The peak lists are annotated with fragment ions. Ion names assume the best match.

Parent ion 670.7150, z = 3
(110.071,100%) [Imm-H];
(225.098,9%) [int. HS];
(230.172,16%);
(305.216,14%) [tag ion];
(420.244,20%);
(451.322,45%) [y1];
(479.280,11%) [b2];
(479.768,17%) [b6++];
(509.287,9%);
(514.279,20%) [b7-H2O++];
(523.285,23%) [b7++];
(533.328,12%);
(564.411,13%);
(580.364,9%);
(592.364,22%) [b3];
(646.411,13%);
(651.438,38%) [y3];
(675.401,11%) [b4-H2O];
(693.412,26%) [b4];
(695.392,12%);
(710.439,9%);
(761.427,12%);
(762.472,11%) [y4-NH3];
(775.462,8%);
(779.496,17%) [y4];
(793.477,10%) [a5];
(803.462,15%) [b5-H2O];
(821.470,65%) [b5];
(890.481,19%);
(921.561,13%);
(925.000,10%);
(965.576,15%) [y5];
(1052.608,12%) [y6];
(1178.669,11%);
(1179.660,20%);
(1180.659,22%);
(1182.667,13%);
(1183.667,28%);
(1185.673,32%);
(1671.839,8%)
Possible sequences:
* [+304.2071]-SSLTQHSWQSLK[+304.2071] [99%]
Mods: a TMTpro tag on the N-terminus and a TMTpro tag on K12 | Molecular formula: C77[13C]14H146N20[15N]4O26 | Calculated mass: 2009.1191 Da | Precursor error: +2.0 ppm | Intensity explained: 61% | Cleavages seen: 9 of 11 | Source protein: Telomeric repeat-binding factor 2-interacting protein 1 (TERF2IP, Q9NYB0) | Species: Homo sapiens

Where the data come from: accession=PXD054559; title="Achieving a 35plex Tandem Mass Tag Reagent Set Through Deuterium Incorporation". organism=Homo sapiens. Conditions of this sample: material: cells. The proteins underwent trypsin digestion. Ions fragmented via HCD.